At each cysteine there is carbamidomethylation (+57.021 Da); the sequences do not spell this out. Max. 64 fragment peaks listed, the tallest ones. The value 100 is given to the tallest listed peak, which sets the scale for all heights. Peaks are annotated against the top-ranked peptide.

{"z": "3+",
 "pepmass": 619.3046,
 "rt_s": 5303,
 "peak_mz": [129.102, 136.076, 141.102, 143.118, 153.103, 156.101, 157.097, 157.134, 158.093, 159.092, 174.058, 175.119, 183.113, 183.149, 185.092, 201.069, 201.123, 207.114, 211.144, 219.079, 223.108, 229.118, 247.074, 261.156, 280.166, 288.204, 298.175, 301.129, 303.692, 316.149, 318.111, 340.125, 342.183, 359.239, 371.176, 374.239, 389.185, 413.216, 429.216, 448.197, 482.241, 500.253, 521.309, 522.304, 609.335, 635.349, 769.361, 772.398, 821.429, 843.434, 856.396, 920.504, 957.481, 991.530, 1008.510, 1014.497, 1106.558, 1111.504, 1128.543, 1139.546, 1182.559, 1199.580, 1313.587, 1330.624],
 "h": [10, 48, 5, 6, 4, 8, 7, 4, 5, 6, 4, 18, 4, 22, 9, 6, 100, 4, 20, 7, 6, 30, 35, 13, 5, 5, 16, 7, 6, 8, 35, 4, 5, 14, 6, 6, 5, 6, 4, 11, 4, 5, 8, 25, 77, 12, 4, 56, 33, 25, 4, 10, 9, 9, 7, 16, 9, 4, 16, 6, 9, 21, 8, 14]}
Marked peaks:
136.076 → immonium Y
157.097 → int SP-CO
158.093 → y1-NH3
175.119 → y1
183.149 → int PL-CO
185.092 → int SP
201.123 → a2
211.144 → int PL
229.118 → b2
280.166 → int ISP-H2O
288.204 → y2
298.175 → int ISP
316.149 → b3
342.183 → int PLM
359.239 → y3
413.216 → y7-H2O²⁺
429.216 → int SPLM
522.304 → y4
609.335 → y5
772.398 → y6
843.434 → y7
957.481 → y8
1014.497 → y9
1111.504 → y10-NH3
1128.543 → y10
1182.559 → y11-NH3
1199.580 → y11
1313.587 → y12-NH3
1330.624 → y12
Putative peptide: DISPLMANGNAYSYAIR
Posterior probability: 0.99
Alternatives: none
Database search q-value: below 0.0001 | From protein: Adenine phosphoribosyltransferase (apt, Q8DT95) | Protein's organism: Streptococcus mutans

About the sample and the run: In terms of species, the sample is from Streptococcus mutans serotype C. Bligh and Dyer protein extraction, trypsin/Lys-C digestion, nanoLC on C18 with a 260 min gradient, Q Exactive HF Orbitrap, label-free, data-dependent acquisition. The protease used was trypsin. MS instrument: Q Exactive HF.